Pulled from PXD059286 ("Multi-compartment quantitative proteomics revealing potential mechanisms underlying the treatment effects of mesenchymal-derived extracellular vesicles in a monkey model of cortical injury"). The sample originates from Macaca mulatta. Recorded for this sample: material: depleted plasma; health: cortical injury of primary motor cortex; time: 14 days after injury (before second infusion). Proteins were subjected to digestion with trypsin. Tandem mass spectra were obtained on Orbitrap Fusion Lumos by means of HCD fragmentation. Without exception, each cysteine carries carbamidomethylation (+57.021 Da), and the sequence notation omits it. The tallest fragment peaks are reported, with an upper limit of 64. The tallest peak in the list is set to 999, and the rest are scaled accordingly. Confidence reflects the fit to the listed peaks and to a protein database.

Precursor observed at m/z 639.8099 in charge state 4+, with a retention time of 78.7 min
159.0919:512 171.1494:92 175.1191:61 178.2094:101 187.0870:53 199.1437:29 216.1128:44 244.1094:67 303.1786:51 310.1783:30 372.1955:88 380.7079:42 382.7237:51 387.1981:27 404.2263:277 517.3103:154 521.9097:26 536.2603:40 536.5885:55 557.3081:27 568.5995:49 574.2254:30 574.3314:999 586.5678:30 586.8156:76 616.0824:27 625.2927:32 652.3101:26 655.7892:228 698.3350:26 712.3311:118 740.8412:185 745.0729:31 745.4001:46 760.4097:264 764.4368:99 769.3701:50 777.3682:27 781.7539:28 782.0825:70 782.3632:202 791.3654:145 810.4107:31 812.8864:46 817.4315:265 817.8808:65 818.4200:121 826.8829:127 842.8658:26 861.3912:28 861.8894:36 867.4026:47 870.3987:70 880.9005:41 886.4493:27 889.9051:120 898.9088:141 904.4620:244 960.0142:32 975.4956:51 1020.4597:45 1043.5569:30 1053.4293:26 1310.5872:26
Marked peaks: 159.0919 immonium W; 175.1191 y1; 216.1128 internal GW-CO; 244.1094 internal GW; 303.1786 y2; 372.1955 y6-NH3++; 380.7079 y6++; 387.1981 y3-NH3; 404.2263 y3; 517.3103 y4; 557.3081 y5-NH3; 574.3314 y5; 655.7892 b11++; 712.3311 b12++; 740.8412 b13++; 760.4097 y6; 782.3632 b14-H2O++; 791.3654 b14++; 817.4315 y7; 817.8808 b15-H2O++; 826.8829 b15++; 861.3912 b16-H2O++; 861.8894 b16-NH3++; 870.3987 b16++; 886.4493 y8-H2O; 889.9051 b17-H2O++; 898.9088 b17++; 904.4620 y8; 975.4956 y9; 1020.4597 b19++
ID: KEAESFMRTDDIGTASGWGLTQR
Confidence in the match: 99%
PTMs: none
Formula: C108H170N32O38S
Mass error: +1.2 ppm
Intensity explained: 75%